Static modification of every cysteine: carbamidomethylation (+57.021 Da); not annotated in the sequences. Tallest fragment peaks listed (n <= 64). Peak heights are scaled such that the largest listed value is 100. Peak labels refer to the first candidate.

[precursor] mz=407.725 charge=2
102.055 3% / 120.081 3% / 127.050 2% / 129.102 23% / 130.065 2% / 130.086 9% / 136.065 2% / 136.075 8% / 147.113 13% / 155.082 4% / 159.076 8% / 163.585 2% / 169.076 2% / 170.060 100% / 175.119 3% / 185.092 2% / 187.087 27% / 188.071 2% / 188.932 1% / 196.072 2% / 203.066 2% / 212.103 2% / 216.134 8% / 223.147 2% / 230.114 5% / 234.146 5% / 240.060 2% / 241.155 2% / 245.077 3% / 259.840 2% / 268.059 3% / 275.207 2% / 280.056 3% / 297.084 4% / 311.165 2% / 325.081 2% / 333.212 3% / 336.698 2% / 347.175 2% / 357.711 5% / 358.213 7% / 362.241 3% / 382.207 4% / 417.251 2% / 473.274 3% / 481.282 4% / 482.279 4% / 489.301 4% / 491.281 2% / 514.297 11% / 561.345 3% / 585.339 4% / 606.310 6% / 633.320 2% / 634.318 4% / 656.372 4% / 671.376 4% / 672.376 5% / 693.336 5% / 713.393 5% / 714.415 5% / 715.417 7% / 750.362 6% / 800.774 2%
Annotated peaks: 175.119 is y1; 417.251 is y3; 514.297 is y4; 585.339 is y5; 656.372 is y6; 713.393 is y7; 159.076 is b2; 230.114 is b3; 212.103 is b3-18; 102.055 is Imm-E
Candidate sequences: {"TGAAPIER": 0.90}
Molecular formula: C34H59N11O12
Theoretical neutral mass: 813.4345 Da
Share of listed intensity explained: 12%
Bond coverage: 6 of 7
Protein: ADP,ATP carrier protein 1 (AAC1, P04710)
Location: 29-36
Precursor neutral mass: 813.435 Da
Stretches of unproven order: I6-E7

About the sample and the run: The sample originates from Saccharomyces cerevisiae. The protein sample was treated with trypsin for digestion. Instrument of acquisition: Orbitrap Exploris 480.